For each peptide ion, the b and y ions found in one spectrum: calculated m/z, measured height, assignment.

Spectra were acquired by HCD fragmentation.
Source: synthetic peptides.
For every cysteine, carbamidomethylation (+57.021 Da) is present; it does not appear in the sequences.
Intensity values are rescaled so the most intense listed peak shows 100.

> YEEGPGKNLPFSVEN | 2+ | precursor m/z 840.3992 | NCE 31
133.061 / 30 [y_1]
262.103 / 58 [y_2]
293.113 / 85 [b_2]
361.172 / 14 [y_3]
422.156 / 12 [b_3]
448.204 / 10 [y_4]
479.177 / 14 [b_4]
601.314 / 9 [y_11++]
660.317 / 12 [b_12++]
692.325 / 59 [y_6]
761.346 / 15 [b_7]
875.389 / 11 [b_8]
988.473 / 100 [b_9]
1232.595 / 19 [b_11]
1258.643 / 11 [y_12]
1319.627 / 11 [b_12]
1418.695 / 10 [b_13]

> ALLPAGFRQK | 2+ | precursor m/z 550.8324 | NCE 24
147.113 / 2 [y_1]
185.128 / 25 [b_2]
298.213 / 16 [b_3]
402.230 / 100 [y_7++]
458.772 / 35 [y_8++]
515.314 / 2 [y_9++]
635.362 / 5 [y_5]
706.399 / 4 [y_6]
803.452 / 77 [y_7]
916.536 / 5 [y_8]

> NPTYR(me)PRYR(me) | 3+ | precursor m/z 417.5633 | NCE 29
189.135 / 17 [y_1]
212.103 / 10 [b_2]
303.180 / 43 [y_4++]
352.198 / 10 [y_2]
450.246 / 3 [b_7++]
469.770 / 37 [y_6++]
520.293 / 77 [y_7++]
568.820 / 100 [y_8++]
605.352 / 7 [y_4]

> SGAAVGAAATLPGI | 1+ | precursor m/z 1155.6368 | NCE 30
216.098 / 16 [b_3]
286.176 / 57 [y_3]
287.135 / 47 [b_4]
386.203 / 38 [b_5]
514.262 / 76 [b_7]
585.299 / 100 [b_8]
656.336 / 67 [b_9]
757.384 / 47 [b_10]

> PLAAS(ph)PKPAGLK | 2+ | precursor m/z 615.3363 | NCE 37
147.113 / 41 [y_1]
211.144 / 74 [b_2]
260.197 / 10 [y_2]
282.181 / 46 [b_3]
317.218 / 12 [y_3]
353.218 / 6 [b_4]
355.732 / 6 [y_7++]
388.255 / 6 [y_4]
485.308 / 100 [y_5]
510.268 / 9 [y_10++]
613.403 / 7 [y_6]
710.456 / 69 [y_7]
877.454 / 4 [y_8]
970.476 / 4 [b_10]
1019.529 / 10 [y_10]
1132.613 / 4 [y_11]

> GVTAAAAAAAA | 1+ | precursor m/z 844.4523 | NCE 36
157.097 / 14 [b_2]
161.092 / 11 [y_2]
258.145 / 57 [b_3]
329.182 / 65 [b_4]
400.219 / 77 [b_5]
471.256 / 100 [b_6]
542.293 / 91 [b_7]
613.330 / 46 [b_8]
684.367 / 9 [b_9]

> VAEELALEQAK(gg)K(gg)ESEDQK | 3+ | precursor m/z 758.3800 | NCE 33
147.113 / 46 [y_1]
171.113 / 100 [b_2]
275.171 / 51 [y_2]
300.155 / 47 [b_3]
390.198 / 38 [y_3]
429.198 / 26 [b_4]
519.241 / 18 [y_4]
606.273 / 49 [y_5]
735.316 / 52 [y_6]
774.368 / 51 [y_11++]
830.910 / 33 [y_12++]
866.429 / 66 [y_13++]
922.971 / 30 [y_14++]
977.453 / 64 [y_7]
1052.014 / 27 [y_16++]
1087.532 / 28 [y_17++]
1219.591 / 49 [y_8]
1290.628 / 38 [y_9]

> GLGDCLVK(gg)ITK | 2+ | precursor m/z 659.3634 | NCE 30
147.113 / 30 [y_1]
171.113 / 45 [b_2]
228.134 / 15 [b_3]
248.160 / 48 [y_2]
343.161 / 17 [b_4]
361.245 / 36 [y_3]
488.286 / 25 [y_7++]
503.192 / 10 [b_5]
545.800 / 16 [y_8++]
574.311 / 48 [y_9++]
586.311 / 1 [b_10++]
603.382 / 100 [y_4]
616.276 / 9 [b_6]
630.853 / 19 [y_10++]
702.451 / 91 [y_5]
715.344 / 9 [b_7]
815.535 / 53 [y_6]
957.482 / 11 [b_8]
975.566 / 51 [y_7]
1070.566 / 9 [b_9]
1090.593 / 18 [y_8]
1147.614 / 74 [y_9]
1171.614 / 5 [b_10]

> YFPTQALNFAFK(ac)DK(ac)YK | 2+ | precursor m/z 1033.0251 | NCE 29
147.113 / 13 [y_1]
310.176 / 25 [y_2]
311.139 / 41 [b_2]
408.192 / 2 [b_3]
480.282 / 40 [y_3]
595.309 / 52 [y_4]
637.298 / 3 [b_5]
708.335 / 10 [b_6]
765.414 / 52 [y_5]
778.909 / 3 [y_12++]
821.419 / 10 [b_7]
829.433 / 4 [y_13++]
877.959 / 93 [y_14++]
912.483 / 71 [y_6]
951.493 / 11 [y_15++]
983.520 / 100 [y_7]
1130.588 / 68 [y_8]
1244.631 / 98 [y_9]
1357.715 / 60 [y_10]
1428.752 / 47 [y_11]
1556.811 / 17 [y_12]
1657.858 / 8 [y_13]
1754.911 / 16 [y_14]

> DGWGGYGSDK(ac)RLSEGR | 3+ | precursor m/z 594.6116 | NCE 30
232.140 / 4 [y_2]
359.135 / 3 [b_3]
416.156 / 3 [b_4]
444.257 / 13 [y_7++]
545.286 / 2 [y_9++]
573.797 / 14 [y_10++]
655.328 / 9 [y_11++]
683.839 / 26 [y_12++]
712.350 / 100 [y_13++]
805.390 / 4 [y_14++]

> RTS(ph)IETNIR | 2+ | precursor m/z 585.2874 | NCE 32
175.119 / 96 [y_1]
258.156 / 44 [b_2]
288.203 / 17 [y_2]
402.246 / 14 [y_3]
425.154 / 8 [b_3]
503.294 / 80 [y_4]
538.238 / 3 [b_4]
632.336 / 48 [y_5]
667.281 / 23 [b_5]
745.420 / 100 [y_6]
768.329 / 3 [b_6]
882.372 / 18 [b_7]
912.419 / 12 [y_7]
995.456 / 12 [b_8]

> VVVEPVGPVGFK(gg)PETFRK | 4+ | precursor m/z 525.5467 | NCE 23
199.144 / 28 [b_2]
298.213 / 3 [b_3]
389.216 / 6 [y_6++]
408.556 / 2 [y_9+++]
427.255 / 13 [b_4]
492.937 / 42 [y_12+++]
510.285 / 3 [y_7++]
524.308 / 15 [b_5]
525.960 / 3 [y_13+++]
551.330 / 2 [y_4]
558.310 / 100 [y_14+++]
583.819 / 5 [y_8++]
601.325 / 7 [y_15+++]
612.330 / 45 [y_9++]
623.376 / 9 [b_6]
634.348 / 8 [y_16+++]
661.864 / 19 [y_10++]
667.370 / 3 [y_17+++]
680.398 / 19 [b_7]
710.391 / 24 [y_11++]
738.902 / 49 [y_12++]
777.425 / 8 [y_6]
788.436 / 4 [y_13++]
836.962 / 54 [y_14++]
901.483 / 4 [y_15++]

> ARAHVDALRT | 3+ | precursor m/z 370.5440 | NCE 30
120.066 / 1 [y_1]
218.624 / 33 [b_4++]
228.146 / 4 [b_2]
268.159 / 3 [b_5++]
276.167 / 3 [y_2]
299.183 / 14 [b_3]
325.672 / 21 [b_6++]
361.191 / 6 [b_7++]
389.251 / 7 [y_3]
406.225 / 1 [y_7++]
436.242 / 100 [b_4]
460.288 / 39 [y_4]
575.315 / 67 [y_5]
650.337 / 1 [b_6]
674.383 / 13 [y_6]

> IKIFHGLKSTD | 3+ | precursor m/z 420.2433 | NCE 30
134.045 / 14 [y_1]
235.092 / 21 [y_2]
242.186 / 16 [b_2]
320.202 / 5 [b_5++]
322.124 / 7 [y_3]
348.713 / 3 [b_6++]
355.270 / 2 [b_3]
379.196 / 89 [y_7++]
450.219 / 21 [y_4]
452.730 / 44 [y_8++]
509.272 / 59 [y_9++]
563.304 / 7 [y_5]
573.319 / 100 [y_10++]
620.325 / 47 [y_6]
696.419 / 13 [b_6]
757.384 / 33 [y_7]
904.452 / 21 [y_8]
1017.536 / 4 [y_9]